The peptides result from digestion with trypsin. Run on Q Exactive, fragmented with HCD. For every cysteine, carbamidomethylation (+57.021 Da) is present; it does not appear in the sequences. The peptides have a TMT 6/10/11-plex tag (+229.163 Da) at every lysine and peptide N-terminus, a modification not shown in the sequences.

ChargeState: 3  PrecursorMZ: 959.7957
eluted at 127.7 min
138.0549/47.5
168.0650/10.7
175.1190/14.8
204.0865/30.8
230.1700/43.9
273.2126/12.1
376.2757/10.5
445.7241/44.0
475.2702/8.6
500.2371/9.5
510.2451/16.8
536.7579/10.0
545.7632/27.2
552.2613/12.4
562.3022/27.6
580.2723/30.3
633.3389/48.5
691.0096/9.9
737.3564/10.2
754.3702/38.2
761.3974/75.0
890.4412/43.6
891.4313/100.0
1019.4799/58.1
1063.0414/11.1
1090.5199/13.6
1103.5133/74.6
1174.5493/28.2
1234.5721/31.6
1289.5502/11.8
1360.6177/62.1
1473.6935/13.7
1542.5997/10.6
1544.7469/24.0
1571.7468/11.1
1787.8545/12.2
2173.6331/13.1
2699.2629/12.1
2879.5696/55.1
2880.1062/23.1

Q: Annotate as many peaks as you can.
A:
  175.1190 y(1)
  754.3702 y(6)
  891.4313 y(7)
  1103.5133 y(9)
  552.2613 y(9)(2+)
  1174.5493 y(10)
  1360.6177 y(12)
  1473.6935 y(13)
  737.3564 y(13)(2+)
  1544.7469 y(14)
  1787.8545 y(17)
  475.2702 b(3)
  562.3022 b(4)
  633.3389 b(5)
  761.3974 b(6)
  890.4412 b(7)
  1019.4799 b(8)
  1090.5199 b(9)
  1234.5721 b(11)
  230.1700 cleaved tag

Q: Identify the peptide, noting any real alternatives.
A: TGSSAQEEASGVALGEAPDHSYESLR [0.99]

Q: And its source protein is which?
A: Delta(3,5)-Delta(2,4)-dienoyl-CoA isomerase, mitochondrial (ECH1, Q13011), residues 34 to 59.